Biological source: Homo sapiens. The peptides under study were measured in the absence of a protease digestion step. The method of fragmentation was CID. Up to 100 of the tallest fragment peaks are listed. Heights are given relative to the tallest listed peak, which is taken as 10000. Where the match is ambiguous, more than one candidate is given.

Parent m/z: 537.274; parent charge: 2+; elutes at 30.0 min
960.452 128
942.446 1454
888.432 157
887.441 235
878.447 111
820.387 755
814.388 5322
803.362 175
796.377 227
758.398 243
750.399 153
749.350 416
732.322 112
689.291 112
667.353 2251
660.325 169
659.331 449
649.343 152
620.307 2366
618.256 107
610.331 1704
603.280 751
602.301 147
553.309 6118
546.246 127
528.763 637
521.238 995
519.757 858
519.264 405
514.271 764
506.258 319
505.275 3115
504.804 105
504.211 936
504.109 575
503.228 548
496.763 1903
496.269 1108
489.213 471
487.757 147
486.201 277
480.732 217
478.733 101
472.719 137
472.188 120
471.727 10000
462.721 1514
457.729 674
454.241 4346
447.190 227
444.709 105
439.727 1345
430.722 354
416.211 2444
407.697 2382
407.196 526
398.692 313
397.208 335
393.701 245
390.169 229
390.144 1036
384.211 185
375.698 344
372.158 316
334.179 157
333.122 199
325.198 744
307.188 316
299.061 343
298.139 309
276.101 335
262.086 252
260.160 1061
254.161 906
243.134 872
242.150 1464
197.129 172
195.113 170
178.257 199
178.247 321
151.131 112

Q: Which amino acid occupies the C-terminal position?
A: L/I, leucine or isoleucine.

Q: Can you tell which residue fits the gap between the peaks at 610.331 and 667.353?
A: The two peaks differ by 57.022; this matches glycine (G), residue mass 57.021.

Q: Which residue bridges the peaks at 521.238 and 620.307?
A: Observed difference: 99.069. Matching residue: valine (V). Residue mass: 99.068.

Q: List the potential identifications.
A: RPAEVGGM[Oxidation]QL (99%)

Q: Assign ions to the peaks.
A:
471.727: b9²⁺
553.309: b5
814.388: b8
454.241: b4
505.275: p-CH4SO²⁺
407.697: b8²⁺
620.307: y6
667.353: b7
610.331: b6
462.721: b9-H2O²⁺
242.150: y2-H2O
942.446: b9
260.160: y2
390.144: internal-GGM[Oxidation]Q
521.238: y5
504.211: y5-NH3
254.161: b2
243.134: y2-NH3
820.387: y8
603.280: y6-NH3
325.198: b3
528.763: p-NH3²⁺
407.196: y3
749.350: y7
397.208: internal-PAEV
276.101: internal-M[Oxidation]Q
307.188: b3-H2O
398.692: b8-H2O²⁺
298.139: internal-PAE
262.086: internal-GGM[Oxidation]
390.169: y3-NH3
447.190: y4-NH3
796.377: b8-H2O
333.122: internal-GM[Oxidation]Q
803.362: y8-NH3
334.179: b7²⁺
649.343: b7-H2O
732.322: y7-NH3
878.447: b9-CH4SO